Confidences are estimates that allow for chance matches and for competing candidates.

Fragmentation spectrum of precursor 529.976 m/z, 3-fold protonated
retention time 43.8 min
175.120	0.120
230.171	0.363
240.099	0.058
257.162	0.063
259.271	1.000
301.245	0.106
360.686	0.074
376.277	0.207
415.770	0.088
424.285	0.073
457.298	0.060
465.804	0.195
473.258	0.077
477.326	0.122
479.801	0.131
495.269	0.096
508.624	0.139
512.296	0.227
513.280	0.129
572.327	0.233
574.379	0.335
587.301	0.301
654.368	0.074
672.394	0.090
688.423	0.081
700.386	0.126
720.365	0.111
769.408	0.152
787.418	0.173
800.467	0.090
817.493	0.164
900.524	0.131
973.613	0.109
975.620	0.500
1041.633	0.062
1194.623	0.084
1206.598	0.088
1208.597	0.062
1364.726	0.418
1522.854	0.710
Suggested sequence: [+229.1629]-DQNLSLNPTK[+229.1629]
Match probability: 99%
Modified residues: a TMT 6/10/11-plex tag on the N-terminus and a TMT 6/10/11-plex tag on K10 | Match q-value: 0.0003 | Precursor neutral mass: 1586.906 Da | Residues whose order the peaks leave open: D1-Q2
Identified fragments: 230.171 [tag ion], 574.379 [y3], 587.301 [b3], 376.277 [y1], 787.418 [b5], 769.408 [b5-H2O], 700.386 [b4], 477.326 [y2], 672.394 [a4], 688.423 [y4], 473.258 [b2]

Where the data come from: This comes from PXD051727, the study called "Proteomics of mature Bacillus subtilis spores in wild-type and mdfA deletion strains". The sample analysed here came from Bacillus subtilis PY79. The digestion used trypsin. Instrument for these spectra: Orbitrap Fusion.